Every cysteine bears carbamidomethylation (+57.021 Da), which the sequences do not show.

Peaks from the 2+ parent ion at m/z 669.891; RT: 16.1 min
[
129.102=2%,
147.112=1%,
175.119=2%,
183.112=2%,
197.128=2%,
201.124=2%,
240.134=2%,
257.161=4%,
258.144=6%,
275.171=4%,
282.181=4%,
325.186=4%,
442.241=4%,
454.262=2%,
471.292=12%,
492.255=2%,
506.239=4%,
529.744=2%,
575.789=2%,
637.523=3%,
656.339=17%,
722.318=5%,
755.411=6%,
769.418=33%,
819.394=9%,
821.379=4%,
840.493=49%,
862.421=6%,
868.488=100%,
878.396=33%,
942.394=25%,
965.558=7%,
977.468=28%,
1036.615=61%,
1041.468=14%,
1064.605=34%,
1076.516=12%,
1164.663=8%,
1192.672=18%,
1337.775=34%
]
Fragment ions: 868.488: b7 | 1036.615: a9 | 840.493: a7 | 1064.605: b9 | 769.418: b6 | 1192.672: b10 | 656.339: b5 | 471.292: y4 | 1164.663: y10-18 | 258.144: y2-17 | 325.186: int PVQ | 275.171: y2 | 257.161: y2-18 | 129.102: y1-18 | 454.262: y4-17 | 197.128: int VP | 147.112: y1
Peptide call: RLEQELVPVQK, 99%
Modified residues: none | Chemical formula: C59H103N17O18 | Share of listed intensity explained: 63% | Backbone bonds with an ion: 5 of 10 | From protein: Maintenance of Photosystem II under High light 2 C-terminal domain-containing protein (CHLRE_06g256250v5, A8HY43) | Precursor neutral mass: 1337.767 Da | Order taken from the database: R1-E5, P8-V9

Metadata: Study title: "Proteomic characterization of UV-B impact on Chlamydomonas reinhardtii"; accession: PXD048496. Source organism: Chlamydomonas reinhardtii. Experimental condition: material: cells, membrane-enriched pellet; treatment: control (UV-B blocked); time: 16 h; medium: High Salt Medium. Digestion was done with trypsin. These spectra were measured on Q Exactive HF.